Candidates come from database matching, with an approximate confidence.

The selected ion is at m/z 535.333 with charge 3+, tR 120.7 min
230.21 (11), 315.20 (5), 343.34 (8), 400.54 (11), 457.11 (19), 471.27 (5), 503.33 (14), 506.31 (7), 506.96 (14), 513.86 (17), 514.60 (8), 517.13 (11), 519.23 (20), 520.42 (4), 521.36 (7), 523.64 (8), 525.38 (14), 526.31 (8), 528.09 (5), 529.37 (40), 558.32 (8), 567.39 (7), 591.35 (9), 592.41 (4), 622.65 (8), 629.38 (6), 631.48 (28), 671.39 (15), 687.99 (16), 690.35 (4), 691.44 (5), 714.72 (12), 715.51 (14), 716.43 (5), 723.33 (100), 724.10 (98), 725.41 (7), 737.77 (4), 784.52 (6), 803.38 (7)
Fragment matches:
y9++ 567.39
y10++ 631.48
b1 343.34
b2 471.27
b3 558.32
b4 671.39
b5 784.52
b10++ 715.51
y4-NH3 629.38
a1 315.20
p-H2O+++ 529.37
Leading candidate: (tmt)-IQSILSSGGK(tmt)R
Confidence: 0.99
Close rivals: none in contention
PTMs: a TMT 6/10/11-plex tag on the N-terminus and a TMT 6/10/11-plex tag on K10
Matched intensity: 24%
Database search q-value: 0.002
Protein: Ganglioside GM2 activator (Gm2a, A0A8I6A5G9)
Protein positions: 196-206
Protein's organism: Rattus norvegicus
Neutral mass: 1602.977 Da
Order taken from the database: S6-K10

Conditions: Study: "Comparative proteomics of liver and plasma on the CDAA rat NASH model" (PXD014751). Organism(s): Rattus norvegicus. Sample details: strain: Han Wistar (RjHan:WI); time: 12 weeks on diet; diet: CDAA and CSAA animals mixed in one TMT plex. For digestion, trypsin was used. For these measurements the instrument was Orbitrap Fusion Lumos and fragmentation was done by CID. Fragments were measured at unit resolution, so match them within 0.5 m/z.